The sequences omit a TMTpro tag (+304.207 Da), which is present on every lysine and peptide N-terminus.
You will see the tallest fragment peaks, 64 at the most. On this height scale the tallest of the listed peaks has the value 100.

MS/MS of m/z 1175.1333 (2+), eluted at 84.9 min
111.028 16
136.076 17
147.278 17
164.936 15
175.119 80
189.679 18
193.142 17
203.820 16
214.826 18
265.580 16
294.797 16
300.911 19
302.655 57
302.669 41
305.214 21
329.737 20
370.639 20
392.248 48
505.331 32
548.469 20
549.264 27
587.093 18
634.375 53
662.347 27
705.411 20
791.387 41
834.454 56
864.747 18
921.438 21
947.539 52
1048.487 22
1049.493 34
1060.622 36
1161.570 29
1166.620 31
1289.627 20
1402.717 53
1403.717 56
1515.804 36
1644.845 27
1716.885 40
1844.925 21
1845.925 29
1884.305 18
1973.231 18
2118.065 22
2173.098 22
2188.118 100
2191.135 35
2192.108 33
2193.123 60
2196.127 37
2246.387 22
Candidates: {"SLEAEILQLQEELASSER": "99%"}
Mods: only the fixed ones | Chemical formula: C94[13C]7H170N24[15N]2O37 | Precursor mass error: +5.3 ppm | Backbone bonds with an ion: 13 of 17 | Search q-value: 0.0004 | Measured neutral mass: 2348.252 Da | Order not shown by the fragments: Q10-E11, A14-E17
Peak labels:
175.119	y1
834.454	b5
1403.717	y12 iso1
634.375	b3
1402.717	y12
947.539	b6
392.248	b1
791.387	y7
1060.622	b7
1515.804	y13
505.331	b2
1166.620	precursor-NH3++
1845.925	y16 iso1
1161.570	y10
1644.845	y14
662.347	y6
549.264	y5
1048.487	y9
305.214	whole tag
1844.925	y16
705.411	b4
1289.627	y11

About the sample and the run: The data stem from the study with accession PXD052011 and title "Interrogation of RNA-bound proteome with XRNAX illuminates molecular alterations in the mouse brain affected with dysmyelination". Biological source: Mus musculus. Sample details: material: whole brain. The sample was digested using trypsin. Acquisition: HCD on Q Exactive HF-X.